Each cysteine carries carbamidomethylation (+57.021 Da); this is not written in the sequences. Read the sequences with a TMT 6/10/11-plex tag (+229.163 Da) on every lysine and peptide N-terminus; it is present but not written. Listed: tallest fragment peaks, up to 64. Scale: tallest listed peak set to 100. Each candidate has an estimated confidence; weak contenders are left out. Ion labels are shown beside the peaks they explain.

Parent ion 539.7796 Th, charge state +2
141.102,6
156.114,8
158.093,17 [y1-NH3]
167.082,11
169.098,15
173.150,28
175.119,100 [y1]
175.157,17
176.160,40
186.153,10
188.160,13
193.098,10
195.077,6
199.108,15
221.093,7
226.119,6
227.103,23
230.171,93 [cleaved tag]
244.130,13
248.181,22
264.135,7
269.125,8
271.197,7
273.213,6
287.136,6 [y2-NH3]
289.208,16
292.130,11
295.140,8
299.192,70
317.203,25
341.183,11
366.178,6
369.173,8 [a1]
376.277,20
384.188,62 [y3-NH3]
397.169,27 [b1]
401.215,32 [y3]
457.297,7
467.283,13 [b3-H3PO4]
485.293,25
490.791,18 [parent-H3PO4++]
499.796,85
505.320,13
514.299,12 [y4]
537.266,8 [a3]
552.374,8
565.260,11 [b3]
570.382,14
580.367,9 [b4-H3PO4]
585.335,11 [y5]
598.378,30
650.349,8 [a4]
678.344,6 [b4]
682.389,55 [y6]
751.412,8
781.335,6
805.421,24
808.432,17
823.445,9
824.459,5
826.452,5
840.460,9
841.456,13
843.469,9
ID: S[+79.9663]PALPER (confidence 99%)
Modifications: phosphorylation on S1
Molecular formula: C41[13C]4H77N11[15N]O16P
Precursor mass error: +2.2 ppm
Explained intensity: 40%
Backbone bonds with an ion: 5 of 6
Measured neutral mass: 1077.545 Da

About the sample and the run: In terms of species, the sample is from Mus musculus. Neurons lysed in SDS buffer with phosphatase inhibitors, lyophilized, trypsin digested, TMT10plex labelled, pooled, phosphopeptide enriched, fractionated by hydrophilic ion chromatography, analysed by nano LC-MS/MS on a Q Exactive. Sample details: material: cultured cortical neurons; time: 14-15 days in vitro; medium: Basal Medium Eagle with B-27, FBS, glucose, L-glutamine; extract: phosphopeptide enrichment; mixed conditions: control vector (channels 126-128C) and Slk knockdown shRNA (channels 129N-131). The proteins had been digested by trypsin. How were the spectra acquired? On Q Exactive, using HCD.